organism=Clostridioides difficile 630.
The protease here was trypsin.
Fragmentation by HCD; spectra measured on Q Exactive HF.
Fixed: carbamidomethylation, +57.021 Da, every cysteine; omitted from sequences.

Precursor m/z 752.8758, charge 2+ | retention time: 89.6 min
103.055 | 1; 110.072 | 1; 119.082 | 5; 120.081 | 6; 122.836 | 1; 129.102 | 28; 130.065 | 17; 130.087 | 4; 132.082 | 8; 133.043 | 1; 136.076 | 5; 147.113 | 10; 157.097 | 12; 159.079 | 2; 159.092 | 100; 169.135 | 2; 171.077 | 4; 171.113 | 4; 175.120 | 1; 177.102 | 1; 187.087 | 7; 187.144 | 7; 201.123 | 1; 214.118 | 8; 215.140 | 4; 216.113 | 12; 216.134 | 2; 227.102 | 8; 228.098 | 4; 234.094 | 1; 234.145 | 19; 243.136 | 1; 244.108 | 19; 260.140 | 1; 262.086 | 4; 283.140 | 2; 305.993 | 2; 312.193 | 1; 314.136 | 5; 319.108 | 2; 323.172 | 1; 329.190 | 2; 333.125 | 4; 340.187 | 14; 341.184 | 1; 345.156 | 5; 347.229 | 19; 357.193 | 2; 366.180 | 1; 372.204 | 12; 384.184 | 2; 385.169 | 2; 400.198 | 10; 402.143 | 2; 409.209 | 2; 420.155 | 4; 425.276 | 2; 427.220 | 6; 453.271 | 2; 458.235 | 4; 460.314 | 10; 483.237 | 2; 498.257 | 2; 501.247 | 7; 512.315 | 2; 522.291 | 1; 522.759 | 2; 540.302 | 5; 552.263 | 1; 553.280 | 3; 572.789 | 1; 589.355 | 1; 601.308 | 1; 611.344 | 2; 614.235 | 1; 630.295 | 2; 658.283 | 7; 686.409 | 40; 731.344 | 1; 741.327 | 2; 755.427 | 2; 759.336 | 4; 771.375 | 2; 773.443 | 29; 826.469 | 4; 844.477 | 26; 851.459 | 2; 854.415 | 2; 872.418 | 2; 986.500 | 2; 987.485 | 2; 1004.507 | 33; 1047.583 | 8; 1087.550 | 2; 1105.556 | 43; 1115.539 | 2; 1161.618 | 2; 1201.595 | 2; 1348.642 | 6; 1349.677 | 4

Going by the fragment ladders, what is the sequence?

Charge 2+ and m/z 752.8758 put the neutral mass of the precursor at 1503.737 Da.

y ladder (C-terminus first), start = water + proton (19.018):
y1 147.113: +128.095 = K
y2 234.145: +87.032 = S
y3 347.229: +113.084 = L/I
y4 460.314: +113.085 = L/I
y5 589.355: +129.041 = E
y6 686.409: +97.054 = P
y7 773.443: +87.034 = S
y8 844.477: +71.034 = A
y9 1004.507: +160.030 = C(+57.02)
y10 1105.556: +101.049 = T
The whole peptide (MH+) lies 399.19 above the last y ion, matching unidentified residues

b-ion series, N-terminus onward, starting at 1.007 (a proton):
b 157.097: +156.090 = a gap that could be R, or G + V
b 214.118: +57.021 = G
b 400.198: +186.080 = W
b 501.247: +101.049 = T

These singly charged ions give only part of the sequence: (156.090 Da)GWTCASPELLSK. Leu and Ile weigh the same, so both are written L.

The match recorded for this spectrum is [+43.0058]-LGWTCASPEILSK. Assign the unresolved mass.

[+43.0058]-L weighs 156.090, for the gap of 156.090.
Whole peptide: calculated 1503.739 Da, measured 1503.737.

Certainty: 0.90
What each peak is:
- 159.092: Imm-W
- 1105.556: y10
- 686.409: y6
- 1004.507: y9
- 773.443: y7
- 129.102: a1
- 844.477: y8
- 347.229: y3
- 234.145: y2
- 244.108: GW internal
- 340.187: PEI internal
- 216.113: GW-CO internal
- 157.097: b1
- 372.204: a3
- 460.314: y4
- 400.198: b3
- 147.113: y1
- 214.118: b2
- 227.102: PE internal
- 501.247: b4
- 427.220: SPEI internal
- 314.136: SPE internal
- 540.302: PEILS internal
- 345.156: GWT internal
- 130.087: y1-NH3
- 262.086: TC internal
- 215.140: EI-CO internal
- 420.155: TCAS internal
- 826.469: y8-H2O
- 333.125: TCA internal
- 553.280: y10 2+
- 483.237: b4-H2O
- 987.485: y9-NH3
- 319.108: CAS internal
- 453.271: PEIL internal
- 1087.550: y10-H2O
- 216.134: y2-H2O
- 755.427: y7-H2O
- 385.169: ASPE internal
- 986.500: y9-H2O
- 133.043: Imm-C(cam)
- 201.123: LS internal
- 589.355: y5
- 243.136: EI internal